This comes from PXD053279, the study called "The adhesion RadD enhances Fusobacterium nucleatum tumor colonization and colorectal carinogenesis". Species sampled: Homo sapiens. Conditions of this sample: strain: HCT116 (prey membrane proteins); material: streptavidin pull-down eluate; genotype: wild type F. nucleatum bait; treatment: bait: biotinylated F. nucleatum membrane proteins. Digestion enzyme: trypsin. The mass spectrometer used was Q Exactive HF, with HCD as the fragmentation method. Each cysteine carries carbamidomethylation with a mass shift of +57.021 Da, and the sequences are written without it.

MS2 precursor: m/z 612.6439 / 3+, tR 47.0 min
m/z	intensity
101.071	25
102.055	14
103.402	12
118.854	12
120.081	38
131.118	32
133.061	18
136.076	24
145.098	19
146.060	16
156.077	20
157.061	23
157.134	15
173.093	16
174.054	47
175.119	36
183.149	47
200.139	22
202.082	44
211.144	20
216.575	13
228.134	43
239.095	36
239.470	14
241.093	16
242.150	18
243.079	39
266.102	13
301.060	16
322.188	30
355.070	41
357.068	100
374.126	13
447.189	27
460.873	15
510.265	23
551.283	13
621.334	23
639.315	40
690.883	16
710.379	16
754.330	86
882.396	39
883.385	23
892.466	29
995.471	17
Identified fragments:
175.12 → y1+
510.27 → y4+
639.32 → y5+
754.33 → y6+
882.40 → y7+
995.47 → y8+
173.09 → b2+
710.38 → b7-NH3+
145.10 → a2+
101.07 → Imm-Q
102.06 → Imm-E
120.08 → Imm-F
Peptide: TADNLVLNLQDESFTR
Assignment confidence: highly likely
Close rivals: none
Formula: C78H126N22O29
Error: +2.0 ppm
Source protein: Prohibitin-2 (PHB2, Q99623)
Neutral mass: 1834.910 Da
Termini: one end was not made by the enzyme